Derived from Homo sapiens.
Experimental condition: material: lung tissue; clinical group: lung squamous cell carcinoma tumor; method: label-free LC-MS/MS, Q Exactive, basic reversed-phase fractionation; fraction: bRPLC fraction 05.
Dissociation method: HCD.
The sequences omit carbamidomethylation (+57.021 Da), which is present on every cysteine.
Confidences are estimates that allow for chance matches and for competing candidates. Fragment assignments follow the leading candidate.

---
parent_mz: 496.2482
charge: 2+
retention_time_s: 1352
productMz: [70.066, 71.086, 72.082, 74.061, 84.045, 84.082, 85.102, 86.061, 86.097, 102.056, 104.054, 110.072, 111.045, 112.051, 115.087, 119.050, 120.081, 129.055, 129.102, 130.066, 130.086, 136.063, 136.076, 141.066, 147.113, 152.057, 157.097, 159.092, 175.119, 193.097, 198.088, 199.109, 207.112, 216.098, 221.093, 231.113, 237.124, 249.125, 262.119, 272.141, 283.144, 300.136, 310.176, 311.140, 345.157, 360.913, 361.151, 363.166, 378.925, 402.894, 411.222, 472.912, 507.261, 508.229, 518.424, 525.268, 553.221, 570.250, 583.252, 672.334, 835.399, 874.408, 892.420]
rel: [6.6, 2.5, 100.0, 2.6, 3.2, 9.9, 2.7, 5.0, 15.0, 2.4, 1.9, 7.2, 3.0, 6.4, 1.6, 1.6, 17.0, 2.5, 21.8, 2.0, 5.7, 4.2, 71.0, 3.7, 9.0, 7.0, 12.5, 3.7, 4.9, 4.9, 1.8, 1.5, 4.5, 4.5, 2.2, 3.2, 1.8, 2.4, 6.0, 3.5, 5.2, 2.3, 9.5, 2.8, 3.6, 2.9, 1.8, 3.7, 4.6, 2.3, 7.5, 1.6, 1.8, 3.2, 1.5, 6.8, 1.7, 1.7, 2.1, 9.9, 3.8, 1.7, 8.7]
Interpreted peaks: 147.113 = y1 +K; 310.176 = y2 +Y; 411.222 = y3 +T; 525.268 = y4 +N; 672.334 = y5 +F; 835.399 = y6 +Y; 892.420 = y7 +G; 157.097 = b2 +VG; 130.086 = y1-NH3; 507.261 = y4-H2O; 874.408 = y7-H2O; 129.102 = a2; 193.097 = int(GY-CO); 198.088 = int(NT-H2O); 216.098 = int(NT); 221.093 = int(GY); 262.119 = int(FN); 283.144 = int(YF-CO); 311.140 = int(YF); 345.157 = int(FNT-H2O); 363.166 = int(FNT); 72.082 = V immonium; 74.061 = T immonium; 84.082 = K-NH3 immonium; 120.081 = F immonium; 136.076 = Y immonium
Peptide call: VGYFNTYK, near certain
Molecular formula: C48H66N10O13
Calculated monoisotopic mass: 990.4811 Da
Mass error: +0.8 ppm
Explained intensity: 72%
From protein: Copine-3 (CPNE3, O75131)
Taxon: Homo sapiens
Order taken from the database: none